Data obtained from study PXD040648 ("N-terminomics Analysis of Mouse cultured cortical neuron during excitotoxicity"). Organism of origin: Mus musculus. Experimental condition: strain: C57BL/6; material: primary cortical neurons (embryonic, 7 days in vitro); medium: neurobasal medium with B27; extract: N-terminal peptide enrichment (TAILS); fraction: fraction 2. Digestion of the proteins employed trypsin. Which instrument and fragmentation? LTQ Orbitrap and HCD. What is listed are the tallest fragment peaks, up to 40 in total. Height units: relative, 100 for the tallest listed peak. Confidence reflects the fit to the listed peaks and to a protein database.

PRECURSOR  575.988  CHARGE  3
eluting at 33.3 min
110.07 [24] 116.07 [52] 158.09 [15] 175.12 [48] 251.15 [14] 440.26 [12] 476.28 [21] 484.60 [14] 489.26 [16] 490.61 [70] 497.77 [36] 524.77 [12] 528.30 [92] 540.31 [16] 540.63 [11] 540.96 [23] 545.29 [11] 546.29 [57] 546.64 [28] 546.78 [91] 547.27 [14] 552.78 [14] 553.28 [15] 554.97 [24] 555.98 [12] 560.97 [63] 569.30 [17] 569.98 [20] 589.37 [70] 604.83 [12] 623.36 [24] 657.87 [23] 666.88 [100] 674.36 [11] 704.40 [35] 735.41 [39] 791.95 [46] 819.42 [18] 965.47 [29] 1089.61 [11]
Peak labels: 175.12 (y1 +R), 476.28 (y4 +TLS), 589.37 (y5 +L), 704.40 (y6 +D), 819.42 (y7 +D), 1089.61 (y9 +NK[Dimethyl]), 545.29 (y9 2+), 623.36 (y10 2+ +K[Dimethyl]), 666.88 (y11 2+ +S), 735.41 (y12 2+ +H), 490.61 (y12 3+), 791.95 (y13 2+ +L), 528.30 (y13 3+), 569.30 (b9 2+), 158.09 (y1-NH3), 657.87 (y11-H2O 2+), 116.07 (a1), 569.98 (precursor-H2O 3+), 251.15 (internal LH), 110.07 (imm(H))
Peptide call: [Dimethyl]-DLHSK[Dimethyl]NK[Dimethyl]DDLTLSR [very likely]
Mods: dimethylation on the N-terminus, dimethylation on K5 and dimethylation on K7
Formula: C74H128N22O25
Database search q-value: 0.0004
From protein: Microtubule-associated protein 2 (Map2, P20357)
Location: 673-686
Precursor neutral mass: 1724.942 Da
Residues whose order the peaks leave open: N6-K7, T11-S13